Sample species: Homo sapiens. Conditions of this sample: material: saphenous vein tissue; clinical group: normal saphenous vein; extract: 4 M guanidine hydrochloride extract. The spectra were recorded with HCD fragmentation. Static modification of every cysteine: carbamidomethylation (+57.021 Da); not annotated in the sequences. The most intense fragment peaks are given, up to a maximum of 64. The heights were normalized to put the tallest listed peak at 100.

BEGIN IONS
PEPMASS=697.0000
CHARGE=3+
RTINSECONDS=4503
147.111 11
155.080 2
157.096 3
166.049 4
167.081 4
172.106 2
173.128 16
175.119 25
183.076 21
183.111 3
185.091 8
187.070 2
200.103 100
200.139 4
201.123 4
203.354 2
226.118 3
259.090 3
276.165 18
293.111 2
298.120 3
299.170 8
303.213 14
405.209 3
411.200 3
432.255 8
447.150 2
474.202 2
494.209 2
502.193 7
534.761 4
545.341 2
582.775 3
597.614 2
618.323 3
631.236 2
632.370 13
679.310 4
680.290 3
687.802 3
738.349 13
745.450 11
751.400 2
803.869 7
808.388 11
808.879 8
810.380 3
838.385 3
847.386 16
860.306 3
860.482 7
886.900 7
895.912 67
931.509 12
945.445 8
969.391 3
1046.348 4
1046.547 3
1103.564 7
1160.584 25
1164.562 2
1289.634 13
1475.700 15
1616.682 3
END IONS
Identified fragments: y1 +R 175.119 | y2 +K 303.213 | y3 +E 432.255 | y4 +I 545.341 | y5 +S 632.370 | y6 +L 745.450 | y7 +D 860.482 | y8 +A 931.509 | y9 +D 1046.547 | y10 +G 1103.564 | y11 +G 1160.584 | y12 +E 1289.634 | y14 +GE 1475.700 | y14++ 738.349 | y15++ +M 803.869 | y16++ +S 847.386 | y17++ +P 895.912 | y17+++ 597.614 | y18++ +V 945.445 | b2 +AQ 200.103 | b3 +V 299.170 | y16-H2O++ 838.385 | y17-H2O++ 886.900 | b2-NH3 183.076 | b10-NH3 969.391 | a2 172.106 | internal-PS-CO 157.096 | internal-PS-H2O 167.081 | internal-LS-CO 173.128 | internal-LS-H2O 183.111 | internal-PS 185.091 | internal-GE 187.070 | internal-LS 201.123 | internal-EE 259.090 | internal-MGEE 447.150 | internal-PSMGE 502.193 | internal-PSMGEE 631.236
Best candidate: AQVPSMGEEGGDADLSIEKR (99%)
Modified residues: none; Theoretical neutral mass: 2087.9793 Da; Precursor error: -0.6 ppm; Intensity explained: 80%; Protein: Spectrin beta chain, erythrocytic (SPTB, P11277); Observed mass: 2087.978 Da; Order not fixed by the main ion series: A1-Q2, G7-E8